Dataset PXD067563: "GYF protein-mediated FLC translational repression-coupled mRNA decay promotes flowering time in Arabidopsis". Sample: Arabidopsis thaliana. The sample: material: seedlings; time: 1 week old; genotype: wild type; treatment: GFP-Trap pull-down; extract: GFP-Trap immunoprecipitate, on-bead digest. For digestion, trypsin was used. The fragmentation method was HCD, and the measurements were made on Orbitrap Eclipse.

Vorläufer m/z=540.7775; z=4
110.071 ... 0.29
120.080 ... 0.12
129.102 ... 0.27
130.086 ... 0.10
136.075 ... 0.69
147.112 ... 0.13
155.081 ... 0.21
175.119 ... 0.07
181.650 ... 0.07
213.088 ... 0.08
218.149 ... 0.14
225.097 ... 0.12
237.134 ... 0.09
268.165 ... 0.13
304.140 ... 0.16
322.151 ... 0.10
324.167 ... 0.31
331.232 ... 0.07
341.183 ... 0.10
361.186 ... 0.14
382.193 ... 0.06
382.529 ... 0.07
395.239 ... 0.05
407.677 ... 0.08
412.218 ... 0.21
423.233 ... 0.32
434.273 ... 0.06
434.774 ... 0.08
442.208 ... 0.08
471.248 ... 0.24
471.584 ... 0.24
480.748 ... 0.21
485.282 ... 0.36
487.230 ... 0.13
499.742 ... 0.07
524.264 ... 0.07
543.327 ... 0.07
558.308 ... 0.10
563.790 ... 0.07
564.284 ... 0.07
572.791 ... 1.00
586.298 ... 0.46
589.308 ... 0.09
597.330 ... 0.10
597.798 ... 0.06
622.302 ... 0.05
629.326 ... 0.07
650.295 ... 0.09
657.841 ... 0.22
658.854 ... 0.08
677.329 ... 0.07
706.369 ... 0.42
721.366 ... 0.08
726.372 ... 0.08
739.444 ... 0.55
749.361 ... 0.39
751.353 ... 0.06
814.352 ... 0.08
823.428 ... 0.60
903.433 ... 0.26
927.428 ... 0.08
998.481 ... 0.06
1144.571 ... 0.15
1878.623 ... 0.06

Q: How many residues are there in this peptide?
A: Residue count: 19.

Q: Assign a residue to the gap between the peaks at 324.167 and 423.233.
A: The two peaks differ by 99.066; this matches valine (V), residue mass 99.068.

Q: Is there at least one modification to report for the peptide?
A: None.

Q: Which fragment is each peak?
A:
147.112	y1 +K
218.149	y2 +A
331.232	y3 +L
597.330	y5 +HE
726.372	y6 +E
823.428	y7 +P
412.218	y7²⁺
480.748	y8²⁺ +H
524.264	y9²⁺ +S
1144.571	y10 +P
572.791	y10²⁺
382.193	y10³⁺
629.326	y11²⁺ +L
657.841	y12²⁺ +G
706.369	y13²⁺ +P
471.248	y13³⁺
324.167	b3 +VSH
423.233	b4 +V
586.298	b5 +Y
749.361	b6 +Y
903.433	b8 +PG
129.102	y1-H2O
130.086	y1-NH3
563.790	y10-H2O²⁺
998.481	b18-H2O²⁺
395.239	a4
721.366	a6
155.081	int(PG)
225.097	int(SH)
237.134	int(HV)
268.165	int(PGL)
304.140	int(PSH-H2O)
322.151	int(PSH)
487.230	int(SHVY)
589.308	int(PGLPSH)
110.071	immonium H
136.075	immonium Y
382.529	y10³⁺ 13C
471.584	y13³⁺ 13C

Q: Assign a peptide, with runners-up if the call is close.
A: VSHVYYPGLPSHPEHELAK, probability 99%

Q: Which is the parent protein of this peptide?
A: Cystathionine gamma-synthase 1, chloroplastic (CGS1, P55217), residues 452 to 470; it is shared, with other genes numbering 1.